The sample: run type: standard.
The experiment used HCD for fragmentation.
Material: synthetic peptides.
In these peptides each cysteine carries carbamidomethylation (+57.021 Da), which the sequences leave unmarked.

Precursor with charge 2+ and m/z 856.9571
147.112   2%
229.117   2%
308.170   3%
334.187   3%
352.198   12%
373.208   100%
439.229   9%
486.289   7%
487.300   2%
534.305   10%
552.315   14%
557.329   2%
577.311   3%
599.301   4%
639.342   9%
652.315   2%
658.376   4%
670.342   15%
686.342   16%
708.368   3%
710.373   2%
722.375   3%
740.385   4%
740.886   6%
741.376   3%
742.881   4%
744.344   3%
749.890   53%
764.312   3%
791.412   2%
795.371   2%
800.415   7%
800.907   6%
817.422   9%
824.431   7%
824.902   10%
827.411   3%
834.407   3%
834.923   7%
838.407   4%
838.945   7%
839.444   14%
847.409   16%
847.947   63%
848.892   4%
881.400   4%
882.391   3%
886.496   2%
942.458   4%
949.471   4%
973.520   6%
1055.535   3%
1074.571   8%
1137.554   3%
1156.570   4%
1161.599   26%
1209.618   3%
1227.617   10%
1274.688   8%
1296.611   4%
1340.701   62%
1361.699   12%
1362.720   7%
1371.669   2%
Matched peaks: 147.112 is y1 +K | 373.208 is y3 +PE | 486.289 is y4 +I | 557.329 is y5 +A | 658.376 is y6 +T | 886.496 is y8 +DI | 973.520 is y9 +S | 1074.571 is y10 +T | 1161.599 is y11 +S | 1274.688 is y12 +L | 1361.699 is y13 +S | 749.890 is y14^2 +H | 800.415 is y15^2 +T | 352.198 is b3 +LTH | 439.229 is b4 +S | 552.315 is b5 +L | 639.342 is b6 +S | 740.385 is b7 +T | 942.458 is b9 +SD | 1055.535 is b10 +I | 1156.570 is b11 +T | 1227.617 is b12 +A | 1340.701 is b13 +I | 740.886 is y14-H2O^2 | 741.376 is y14-NH3^2 | 791.412 is y15-H2O^2 | 334.187 is b3-H2O | 534.305 is b5-H2O | 722.375 is b7-H2O | 1209.618 is b12-H2O | 710.373 is b14-H2O^2 | 847.947 is precursor-H2O^2 | 229.117 is int(DI)
Potential peptides:
* LTHSLSTSDITAIPEK - 0.99
Elemental formula: C74H125N19O27
Theoretical neutral mass: 1711.8992 Da
Explained intensity: 72%
Observed mass: 1711.900 Da